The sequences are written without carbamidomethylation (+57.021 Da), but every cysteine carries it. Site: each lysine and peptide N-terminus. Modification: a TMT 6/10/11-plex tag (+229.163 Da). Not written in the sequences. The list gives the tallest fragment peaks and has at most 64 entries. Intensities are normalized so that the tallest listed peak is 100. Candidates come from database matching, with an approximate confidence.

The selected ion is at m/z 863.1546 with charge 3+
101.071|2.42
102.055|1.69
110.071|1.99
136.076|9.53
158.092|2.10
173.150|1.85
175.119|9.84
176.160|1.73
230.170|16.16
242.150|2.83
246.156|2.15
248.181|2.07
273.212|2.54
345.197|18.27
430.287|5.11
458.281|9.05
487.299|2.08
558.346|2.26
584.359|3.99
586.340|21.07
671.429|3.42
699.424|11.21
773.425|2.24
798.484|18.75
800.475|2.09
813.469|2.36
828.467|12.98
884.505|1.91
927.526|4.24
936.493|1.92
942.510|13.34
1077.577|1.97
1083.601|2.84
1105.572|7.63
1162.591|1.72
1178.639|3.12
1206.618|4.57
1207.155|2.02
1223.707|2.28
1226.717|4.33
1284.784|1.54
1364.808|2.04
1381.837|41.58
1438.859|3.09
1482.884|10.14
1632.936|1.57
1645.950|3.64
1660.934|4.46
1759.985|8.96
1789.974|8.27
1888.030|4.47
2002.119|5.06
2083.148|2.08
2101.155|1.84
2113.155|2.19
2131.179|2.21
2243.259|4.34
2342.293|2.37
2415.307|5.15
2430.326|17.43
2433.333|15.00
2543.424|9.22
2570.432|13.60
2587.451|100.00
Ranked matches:
  DIQLENYTPKEPLTLQAR (prob. 0.99)
Mods: only the fixed ones; Monoisotopic mass: 2586.4423 Da; Backbone bonds with an ion: 14 of 17; Precursor neutral mass: 2586.442 Da; Residues the ladder does not order: P12-T14, L15-Q16
Fragment ions: 101.071 (immonium Q); 102.055 (immonium E); 136.076 (immonium Y); 158.092 (y1-NH3); 175.119 (y1); 230.170 (intact tag); 242.150 (int IQ); 246.156 (y2); 345.197 (b1); 430.287 (a2); 458.281 (b2); 487.299 (y4); 558.346 (a3); 584.359 (int PKE); 586.340 (b3); 671.429 (a4); 699.424 (b4); 798.484 (y7); 800.475 (a5); 828.467 (b5); 927.526 (y8); 942.510 (b6); 1077.577 (a7); 1105.572 (b7); 1206.618 (b8); 1284.784 (y9); 1364.808 (y10-NH3); 1381.837 (y10); 1482.884 (y11); 1632.936 (a10); 1645.950 (y12); 1660.934 (b10); 1759.985 (y13); 1789.974 (b11); 2002.119 (y15); 2083.148 (b14-H2O); 2101.155 (b14); 2113.155 (y16-NH3); 2243.259 (y17); 2342.293 (b16); 2587.451 (p)

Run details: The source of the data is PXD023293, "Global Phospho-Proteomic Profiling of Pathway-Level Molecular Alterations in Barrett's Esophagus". The analysed material came from Homo sapiens. Biopsies lysed in 8 M urea, homogenized, reduced/alkylated, trypsin digested, TMT-11plex labelled and pooled; offline reverse-phase fractionation (discovery cohort); TiO2 phosphopeptide enrichment; Easy nLC 1200 nanoflow LC on Q Exactive HF-X, HCD; MaxQuant search. Experimental condition: material: esophageal biopsy; multiplexed: Barrett's esophagus, paired adjacent normal and non-Barrett's control biopsies. The peptides result from digestion with trypsin. Measured on Q Exactive HF-X. Where isotope peaks gave a fragment's charge, it was converted to its singly charged m/z.